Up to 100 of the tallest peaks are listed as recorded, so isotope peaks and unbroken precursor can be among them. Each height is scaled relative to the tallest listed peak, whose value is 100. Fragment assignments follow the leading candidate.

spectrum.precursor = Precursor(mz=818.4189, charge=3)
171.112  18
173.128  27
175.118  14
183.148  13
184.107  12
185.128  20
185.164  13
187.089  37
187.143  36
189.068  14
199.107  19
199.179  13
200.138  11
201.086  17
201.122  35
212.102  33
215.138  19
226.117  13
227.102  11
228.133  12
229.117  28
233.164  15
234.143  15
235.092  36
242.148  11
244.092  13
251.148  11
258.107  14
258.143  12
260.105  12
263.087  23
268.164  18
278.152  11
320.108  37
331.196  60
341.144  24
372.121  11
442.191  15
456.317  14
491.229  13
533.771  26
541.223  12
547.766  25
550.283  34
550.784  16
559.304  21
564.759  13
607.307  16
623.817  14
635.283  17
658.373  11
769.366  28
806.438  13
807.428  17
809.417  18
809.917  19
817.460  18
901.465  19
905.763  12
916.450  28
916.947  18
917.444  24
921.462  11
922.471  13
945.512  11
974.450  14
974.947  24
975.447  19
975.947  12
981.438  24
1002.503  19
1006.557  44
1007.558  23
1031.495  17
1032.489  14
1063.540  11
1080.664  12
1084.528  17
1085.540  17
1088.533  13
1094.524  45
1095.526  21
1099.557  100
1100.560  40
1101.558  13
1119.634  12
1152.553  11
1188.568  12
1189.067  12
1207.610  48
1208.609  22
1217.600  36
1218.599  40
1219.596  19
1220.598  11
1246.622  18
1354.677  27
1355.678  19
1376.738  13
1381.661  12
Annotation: 234.143 y2, 331.196 y3, 559.304 y5, 658.373 y6, 901.465 y8, 1002.503 y9, 1099.557 y10, 550.283 y10 2+, 1246.622 y11, 623.817 y11 2+, 981.438 b9, 491.229 b9 2+, 1094.524 b10, 547.766 b10 2+, 1207.610 b11, 1354.677 b12, 442.191 internal PTNE, 550.784 y10 2+ iso1, 1095.526 b10 iso1, 1100.560 y10 iso1, 1101.558 y10 iso2, 1208.609 b11 iso1, 1355.678 b12 iso1
Best match: C[Pyro-carbamidomethyl]KTEAHTGLLLFPTNEVLDPSK - moderate
Neutral mass: 2452.235 Da

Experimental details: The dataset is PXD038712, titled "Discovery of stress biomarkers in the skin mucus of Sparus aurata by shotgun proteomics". The sample material stems from Sparus aurata. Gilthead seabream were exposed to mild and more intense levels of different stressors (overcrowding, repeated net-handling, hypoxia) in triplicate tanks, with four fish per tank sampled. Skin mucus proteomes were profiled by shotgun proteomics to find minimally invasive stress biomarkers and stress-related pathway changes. The sample: material: skin mucus; treatment: hypoxia. Digestion was done with trypsin. Data were collected on Q Exactive.